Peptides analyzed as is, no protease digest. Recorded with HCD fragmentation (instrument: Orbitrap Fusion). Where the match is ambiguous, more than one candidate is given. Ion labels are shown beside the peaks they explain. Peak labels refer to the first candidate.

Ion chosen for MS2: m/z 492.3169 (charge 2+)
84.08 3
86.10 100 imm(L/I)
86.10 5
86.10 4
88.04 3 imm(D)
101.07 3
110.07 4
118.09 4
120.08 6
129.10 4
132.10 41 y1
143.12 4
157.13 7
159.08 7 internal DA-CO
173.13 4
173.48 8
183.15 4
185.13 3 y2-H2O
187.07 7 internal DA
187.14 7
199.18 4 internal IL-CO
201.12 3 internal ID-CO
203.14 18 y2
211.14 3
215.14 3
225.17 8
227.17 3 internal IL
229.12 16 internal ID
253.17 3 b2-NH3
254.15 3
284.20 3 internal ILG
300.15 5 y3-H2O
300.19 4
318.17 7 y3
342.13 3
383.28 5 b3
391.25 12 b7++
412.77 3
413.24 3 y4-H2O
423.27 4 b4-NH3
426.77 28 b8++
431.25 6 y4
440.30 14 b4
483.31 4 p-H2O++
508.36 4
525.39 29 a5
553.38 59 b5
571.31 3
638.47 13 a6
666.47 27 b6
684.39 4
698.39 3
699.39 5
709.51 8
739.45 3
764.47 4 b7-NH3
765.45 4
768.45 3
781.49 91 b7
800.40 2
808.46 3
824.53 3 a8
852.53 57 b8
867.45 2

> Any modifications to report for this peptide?
No, there is none to report.

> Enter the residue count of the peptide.
It has 9 residues.

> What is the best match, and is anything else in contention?
RILGIIDAI (firm, 99%)